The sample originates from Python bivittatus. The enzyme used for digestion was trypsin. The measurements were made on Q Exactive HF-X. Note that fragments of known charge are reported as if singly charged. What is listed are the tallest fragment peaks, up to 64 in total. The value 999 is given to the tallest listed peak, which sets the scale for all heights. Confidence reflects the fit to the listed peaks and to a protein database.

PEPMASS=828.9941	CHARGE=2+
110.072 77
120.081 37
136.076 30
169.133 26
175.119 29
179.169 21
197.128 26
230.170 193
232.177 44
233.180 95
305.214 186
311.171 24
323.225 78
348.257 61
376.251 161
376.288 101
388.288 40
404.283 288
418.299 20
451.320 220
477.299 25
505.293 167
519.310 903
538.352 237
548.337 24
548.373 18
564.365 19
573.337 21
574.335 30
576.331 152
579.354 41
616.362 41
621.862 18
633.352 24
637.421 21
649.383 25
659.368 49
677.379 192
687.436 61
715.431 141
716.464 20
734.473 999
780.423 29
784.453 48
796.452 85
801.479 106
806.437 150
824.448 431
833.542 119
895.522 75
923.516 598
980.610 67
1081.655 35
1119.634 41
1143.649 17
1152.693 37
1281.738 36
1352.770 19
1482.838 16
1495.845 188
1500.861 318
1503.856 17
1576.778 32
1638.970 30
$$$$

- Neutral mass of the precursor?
  Using (m/z − 1.00728) × 2, the mass is 1655.974 Da.

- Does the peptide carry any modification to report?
  Yes, report a TMTpro tag on the N-terminus and a TMTpro tag on K10.

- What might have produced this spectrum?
    (tmtpro)-AEATFVPVSK(tmtpro) (0.99)

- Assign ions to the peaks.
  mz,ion
734.47,y4
923.52,b6
824.45,b5
538.35,y2
451.32,y1
677.38,b4
305.21,tag ion
505.29,b2
376.25,b1
576.33,b3
806.44,b5-18
833.54,y5
796.45,a5
895.52,a6
980.61,y6
348.26,a1
659.37,b4-18
1119.63,b8
1152.69,y8
120.08,immonium F
1281.74,y9
1081.66,y7
169.13,int. VP-28
197.13,int. VP
649.38,a4
477.30,a2
548.34,a3
637.42,y3
716.46,y4-18

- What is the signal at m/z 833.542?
  At m/z 833.542 the ion is y5, which denotes the last 5 residues (VPVSK), charge 1+.

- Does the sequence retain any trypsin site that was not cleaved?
  No.